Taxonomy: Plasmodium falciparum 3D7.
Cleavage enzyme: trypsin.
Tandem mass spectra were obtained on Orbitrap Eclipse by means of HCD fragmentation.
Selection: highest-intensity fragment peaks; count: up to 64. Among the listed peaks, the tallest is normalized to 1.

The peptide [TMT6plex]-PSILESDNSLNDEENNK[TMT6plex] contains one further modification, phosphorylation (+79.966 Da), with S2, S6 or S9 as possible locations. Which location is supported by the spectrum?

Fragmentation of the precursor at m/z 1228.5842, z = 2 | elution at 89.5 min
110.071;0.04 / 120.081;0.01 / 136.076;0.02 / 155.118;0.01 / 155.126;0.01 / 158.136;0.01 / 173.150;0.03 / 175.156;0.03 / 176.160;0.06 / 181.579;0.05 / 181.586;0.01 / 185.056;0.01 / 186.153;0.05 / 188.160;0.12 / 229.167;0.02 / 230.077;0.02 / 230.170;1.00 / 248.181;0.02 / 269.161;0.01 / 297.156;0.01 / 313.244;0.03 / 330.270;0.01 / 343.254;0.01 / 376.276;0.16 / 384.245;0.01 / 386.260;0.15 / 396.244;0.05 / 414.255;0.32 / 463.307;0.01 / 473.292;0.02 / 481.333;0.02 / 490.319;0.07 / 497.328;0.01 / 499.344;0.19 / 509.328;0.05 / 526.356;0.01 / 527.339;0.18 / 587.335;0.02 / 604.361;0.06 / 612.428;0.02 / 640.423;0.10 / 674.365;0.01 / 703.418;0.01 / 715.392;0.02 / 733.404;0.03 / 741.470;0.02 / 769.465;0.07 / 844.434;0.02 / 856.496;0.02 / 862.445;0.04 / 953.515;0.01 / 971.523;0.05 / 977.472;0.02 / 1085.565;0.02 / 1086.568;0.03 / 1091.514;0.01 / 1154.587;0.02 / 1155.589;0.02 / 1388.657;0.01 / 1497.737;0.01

Result: site S9, [TMT6plex]-PSILESDNS[Phospho]LNDEENNK[TMT6plex]. b6 at 856.496, b7 at 971.523 and b8 at 1085.565 can be explained by S9 but not by S6. Localization to S9 is in line with b2 at 414.255, b3 at 527.339 and b4 at 640.423; localization to S2 is not.

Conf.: confident
Ion assignments: internal-DN at 230.077, whole tag at 230.170, y1 at 376.276, a2 at 386.260, b2-H2O at 396.244, b2 at 414.255, y2-NH3 at 473.292, y2 at 490.319, a3 at 499.344, b3-H2O at 509.328, b3 at 527.339, y3-NH3 at 587.335, y3 at 604.361, a4 at 612.428, b4 at 640.423, y4-H2O at 715.392, y4 at 733.404, a5 at 741.470, b5 at 769.465, y5-H2O at 844.434, b6 at 856.496, y5 at 862.445, b7-H2O at 953.515, b7 at 971.523, y6 at 977.472, b8 at 1085.565, b8 isotope at 1086.568, y7 at 1091.514, b9-H3PO4 at 1154.587, b9-H3PO4 isotope at 1155.589